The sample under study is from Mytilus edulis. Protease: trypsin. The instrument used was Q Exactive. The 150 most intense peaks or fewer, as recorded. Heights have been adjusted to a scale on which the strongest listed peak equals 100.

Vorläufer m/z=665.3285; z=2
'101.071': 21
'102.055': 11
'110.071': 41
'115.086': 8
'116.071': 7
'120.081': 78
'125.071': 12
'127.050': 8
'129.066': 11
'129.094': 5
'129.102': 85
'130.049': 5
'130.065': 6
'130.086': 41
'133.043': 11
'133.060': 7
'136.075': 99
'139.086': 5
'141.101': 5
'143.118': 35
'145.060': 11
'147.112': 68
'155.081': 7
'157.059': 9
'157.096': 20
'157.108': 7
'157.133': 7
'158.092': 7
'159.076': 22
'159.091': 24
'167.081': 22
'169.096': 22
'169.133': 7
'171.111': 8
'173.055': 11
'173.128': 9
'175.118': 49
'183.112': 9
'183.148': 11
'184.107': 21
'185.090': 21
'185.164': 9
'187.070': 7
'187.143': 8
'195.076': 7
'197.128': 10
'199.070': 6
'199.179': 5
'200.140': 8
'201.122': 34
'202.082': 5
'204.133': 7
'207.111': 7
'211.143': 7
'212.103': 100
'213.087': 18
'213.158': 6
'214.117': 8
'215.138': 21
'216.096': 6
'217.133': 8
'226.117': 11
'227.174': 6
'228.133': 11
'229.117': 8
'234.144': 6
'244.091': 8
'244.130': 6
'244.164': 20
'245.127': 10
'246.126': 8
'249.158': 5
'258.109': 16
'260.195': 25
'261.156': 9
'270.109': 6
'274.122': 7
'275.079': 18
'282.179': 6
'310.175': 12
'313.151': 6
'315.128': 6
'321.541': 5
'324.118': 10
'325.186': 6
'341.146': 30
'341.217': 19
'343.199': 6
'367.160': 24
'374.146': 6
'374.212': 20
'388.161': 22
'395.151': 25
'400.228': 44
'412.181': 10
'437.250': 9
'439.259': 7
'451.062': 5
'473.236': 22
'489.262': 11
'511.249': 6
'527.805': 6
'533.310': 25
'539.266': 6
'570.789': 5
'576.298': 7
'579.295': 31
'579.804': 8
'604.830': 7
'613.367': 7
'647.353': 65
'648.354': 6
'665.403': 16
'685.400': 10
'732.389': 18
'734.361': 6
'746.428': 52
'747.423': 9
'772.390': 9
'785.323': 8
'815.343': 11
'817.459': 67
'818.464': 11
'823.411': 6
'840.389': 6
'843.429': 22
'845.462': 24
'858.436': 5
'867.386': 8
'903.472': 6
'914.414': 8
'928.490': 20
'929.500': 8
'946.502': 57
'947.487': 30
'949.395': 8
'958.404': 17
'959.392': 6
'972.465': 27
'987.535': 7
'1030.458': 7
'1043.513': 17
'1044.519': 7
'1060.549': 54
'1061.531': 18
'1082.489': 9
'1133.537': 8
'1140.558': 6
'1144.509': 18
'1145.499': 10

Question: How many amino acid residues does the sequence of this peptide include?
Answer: 12 residues long.

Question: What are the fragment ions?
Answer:
129.10,y(1)-H2O
147.11,y(1)
817.46,y(7)
647.35,y(5)
946.50,y(8)
1060.55,y(9)
746.43,y(6)
130.09,y(1)-NH3
579.30,y(10) 2+
341.15,internal PNE
533.31,y(4)
260.20,y(2)
388.16,internal NC(+57.02)L
928.49,y(8)-H2O
1043.51,y(9)-NH3
145.06,a(2)
173.06,b(2)
102.06,Imm-E
818.46,y(7) 13C
133.04,Imm-C(cam)
412.18,internal PNEA
929.50,y(8)-H2O 13C
1044.52,y(9)-NH3 13C
374.15,internal VNC(+57.02)
511.25,internal PNEAV
1140.56,y(10)-NH3
648.35,y(5) 13C
315.13,internal NEA
270.11,b(3)
570.79,y(10)-NH3 2+

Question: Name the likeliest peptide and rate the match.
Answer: GDPNEAVNC(+57.02)LLK
Assignment confidence: firm, 99%

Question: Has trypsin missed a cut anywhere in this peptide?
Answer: No, none.

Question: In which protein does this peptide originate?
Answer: NAPA (MEDL_7155, A0A8S3Q9Q9), residues 90 to 101 (other genes whose proteins hold it: 1).

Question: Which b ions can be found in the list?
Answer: b2 and b3.